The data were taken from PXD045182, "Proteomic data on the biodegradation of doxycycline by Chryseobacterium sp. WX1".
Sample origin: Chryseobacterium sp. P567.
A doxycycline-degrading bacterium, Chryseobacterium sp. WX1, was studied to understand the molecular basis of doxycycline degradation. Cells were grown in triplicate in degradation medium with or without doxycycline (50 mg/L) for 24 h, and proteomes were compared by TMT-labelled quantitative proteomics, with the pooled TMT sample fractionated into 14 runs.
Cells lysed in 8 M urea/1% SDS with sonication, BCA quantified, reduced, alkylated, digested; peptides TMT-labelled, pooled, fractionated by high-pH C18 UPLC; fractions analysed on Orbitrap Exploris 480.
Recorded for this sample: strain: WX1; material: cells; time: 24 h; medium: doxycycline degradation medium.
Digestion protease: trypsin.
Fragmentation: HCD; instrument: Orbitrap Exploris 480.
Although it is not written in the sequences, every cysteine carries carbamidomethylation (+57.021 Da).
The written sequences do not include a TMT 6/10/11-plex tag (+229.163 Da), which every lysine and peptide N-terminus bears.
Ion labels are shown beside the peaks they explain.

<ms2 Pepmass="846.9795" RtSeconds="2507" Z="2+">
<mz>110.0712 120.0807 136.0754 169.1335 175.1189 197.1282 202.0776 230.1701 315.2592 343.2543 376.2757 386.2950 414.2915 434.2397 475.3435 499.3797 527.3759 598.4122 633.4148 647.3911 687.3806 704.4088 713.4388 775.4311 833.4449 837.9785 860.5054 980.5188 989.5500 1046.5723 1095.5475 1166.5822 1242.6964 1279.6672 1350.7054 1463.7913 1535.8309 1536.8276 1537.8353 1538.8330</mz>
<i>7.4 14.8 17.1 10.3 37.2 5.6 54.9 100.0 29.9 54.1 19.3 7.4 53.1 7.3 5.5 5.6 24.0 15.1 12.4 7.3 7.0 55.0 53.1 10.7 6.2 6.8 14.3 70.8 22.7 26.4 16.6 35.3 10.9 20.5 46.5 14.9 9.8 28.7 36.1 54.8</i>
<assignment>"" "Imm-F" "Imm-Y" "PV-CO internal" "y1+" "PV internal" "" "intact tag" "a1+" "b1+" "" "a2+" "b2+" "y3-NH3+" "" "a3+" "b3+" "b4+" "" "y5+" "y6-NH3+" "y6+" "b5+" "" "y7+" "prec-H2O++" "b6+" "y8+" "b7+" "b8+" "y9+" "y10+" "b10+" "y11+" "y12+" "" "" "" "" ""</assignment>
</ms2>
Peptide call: IAIADFEGPVYLR
Estimated confidence: 0.50
Also possible: LAIADFEGPVYLR (0.50)
Precursor neutral mass: 1691.944 Da